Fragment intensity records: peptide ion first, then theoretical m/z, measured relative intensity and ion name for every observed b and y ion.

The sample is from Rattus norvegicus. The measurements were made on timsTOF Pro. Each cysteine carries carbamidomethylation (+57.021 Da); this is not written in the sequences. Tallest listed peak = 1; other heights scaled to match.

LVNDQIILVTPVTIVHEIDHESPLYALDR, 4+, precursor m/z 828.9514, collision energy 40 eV
442.230 1.000 <b4>
474.267 0.627 <y4>
570.288 0.555 <b5>
637.330 0.754 <y5>
658.318 0.536 <y11(2+)>
683.372 0.600 <b6>
750.414 0.118 <y6>
796.456 0.937 <b7>
847.467 0.518 <y7>
847.910 0.518 <y14(2+)>
897.444 0.791 <y15(2+)>
934.499 0.545 <y8>
953.987 0.600 <y16(2+)>
1004.510 0.782 <y17(2+)>
1008.609 0.436 <b9>
1063.542 0.245 <y9>
1102.571 0.691 <y19(2+)>
1153.095 0.746 <y20(2+)>
1190.150 0.446 <b21(2+)>
1202.629 0.673 <y21(2+)>
1259.171 0.891 <y22(2+)>
1315.713 0.673 <y23(2+)>
1694.813 0.100 <y14>

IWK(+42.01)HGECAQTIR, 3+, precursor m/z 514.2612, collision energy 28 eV
288.203 0.522 <y2>
374.692 0.462 <y6(2+)>
389.251 0.440 <y3>
397.203 0.549 <b6(2+)>
470.276 0.272 <b3>
477.219 0.141 <b7(2+)>
517.309 0.614 <y4>
536.254 0.565 <y9(2+)>
576.766 0.516 <b9(2+)>
588.346 0.457 <y5>
607.335 0.277 <b4>
621.306 0.886 <y10(2+)>
664.357 0.342 <b5>
683.832 0.413 <b11(2+)>
714.346 1.000 <y11(2+)>
748.377 0.250 <y6>
793.399 0.310 <b6>
877.420 0.571 <y7>
934.441 0.576 <y8>
1024.467 0.348 <b8>
1071.500 0.370 <y9>
1241.606 0.283 <y10>

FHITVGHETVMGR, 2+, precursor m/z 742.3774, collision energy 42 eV
285.135 1.000 <b2>
398.219 0.409 <b3>
462.249 0.304 <y4>
499.266 0.513 <b4>
563.297 0.687 <y5>
655.356 0.348 <b6>
692.340 0.270 <y6>
829.398 0.435 <y7>
886.420 0.409 <y8>
985.488 0.287 <y9>
1086.536 0.591 <y10>
1199.620 0.461 <y11>

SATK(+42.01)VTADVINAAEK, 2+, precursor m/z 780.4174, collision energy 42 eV
260.124 0.132 <b3>
276.155 0.065 <y2>
347.193 0.344 <y3>
418.230 0.122 <y4>
430.230 0.378 <b4>
529.298 0.655 <b5>
532.273 0.429 <y5>
630.346 0.137 <b6>
645.357 0.248 <y6>
701.383 0.221 <b7>
744.425 0.366 <y7>
816.410 0.130 <b8>
859.452 0.408 <y8>
915.478 0.074 <b9>
930.489 0.427 <y9>
1028.562 0.048 <b10>
1031.537 1.000 <y10>
1130.605 0.095 <y11>
1284.679 0.111 <b13>
1300.711 0.095 <y12>
1401.758 0.040 <y13>

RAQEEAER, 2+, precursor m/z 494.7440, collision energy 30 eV
375.199 0.459 <y3>
485.247 0.416 <b4>
504.241 0.311 <y4>
614.289 0.995 <b5>
633.284 1.000 <y5>
685.326 0.340 <b6>
761.342 0.268 <y6>
814.369 0.302 <b7>
832.380 0.493 <y7>

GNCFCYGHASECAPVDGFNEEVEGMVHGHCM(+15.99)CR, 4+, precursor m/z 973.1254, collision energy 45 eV
332.102 0.804 <b3>
390.141 0.759 <y5(2+)>
630.746 0.509 <y10(2+)>
642.216 0.348 <y4>
642.232 0.527 <b11(2+)>
722.247 0.544 <b12(2+)>
744.802 0.714 <y12(2+)>
757.766 0.661 <b13(2+)>
779.275 0.669 <y5>
802.265 0.438 <b6>
806.292 0.812 <b14(2+)>
809.323 0.589 <y13(2+)>
836.296 0.330 <y6>
930.866 0.714 <y15(2+)>
941.851 0.562 <b17(2+)>
973.355 0.402 <y7>
996.345 0.402 <b8>
1032.911 0.741 <y17(2+)>
1067.382 0.527 <b9>
1072.423 0.652 <y8>
1090.424 0.571 <y18(2+)>
1139.958 0.571 <y19(2+)>
1154.414 0.402 <b10>
1188.485 1.000 <y20(2+)>
1368.540 0.643 <y23(2+)>
1514.525 0.286 <b13>

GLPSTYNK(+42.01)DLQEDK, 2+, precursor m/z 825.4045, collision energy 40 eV
262.140 0.657 <y2>
268.166 0.418 <b3>
355.198 0.321 <b4>
391.182 1.000 <y3>
456.245 0.388 <b5>
519.241 0.709 <y4>
619.309 0.560 <b6>
632.325 0.396 <y5>
733.352 0.231 <b7>
747.352 0.634 <y6>
917.457 0.433 <y7>
1031.500 0.485 <y8>
1131.568 0.157 <b10>
1194.564 0.328 <y9>
1259.627 0.067 <b11>
1295.611 0.575 <y10>
1382.643 0.396 <y11>
1479.696 0.246 <y12>

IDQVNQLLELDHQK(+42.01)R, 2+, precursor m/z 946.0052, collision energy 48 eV
229.118 0.461 <b2>
345.224 0.308 <y2>
357.177 0.904 <b3>
456.245 0.471 <b4>
473.283 0.702 <y3>
570.288 0.375 <b5>
610.342 0.885 <y4>
698.347 0.971 <b6>
725.369 0.750 <y5>
811.431 1.000 <b7>
838.453 0.635 <y6>
967.496 0.356 <y7>
1053.557 0.539 <b9>
1080.580 0.240 <y8>
1166.642 0.721 <b10>
1193.664 0.529 <y9>
1281.668 0.202 <b11>
1321.722 0.308 <y10>
1418.727 0.231 <b12>
1435.765 0.289 <y11>

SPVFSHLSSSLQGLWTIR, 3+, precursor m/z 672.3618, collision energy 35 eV
284.160 0.389 <b3>
288.203 0.336 <y2>
389.251 0.264 <y3>
428.222 0.361 <b8(2+)>
437.251 0.409 <y7(2+)>
515.254 0.351 <b10(2+)>
571.796 0.543 <b11(2+)>
575.330 1.000 <y4>
635.825 0.490 <b12(2+)>
655.320 0.240 <b6>
664.336 0.336 <b13(2+)>
688.414 0.279 <y5>
745.436 0.635 <y6>
749.412 0.279 <y13(2+)>
866.462 0.298 <y15(2+)>
873.494 0.461 <y7>
915.997 0.332 <y16(2+)>
942.468 0.293 <b9>
986.578 0.159 <y8>
1029.500 0.168 <b10>
1073.610 0.438 <y9>
1142.584 0.192 <b11>
1160.642 0.053 <y10>
1247.674 0.154 <y11>
1327.664 0.212 <b13>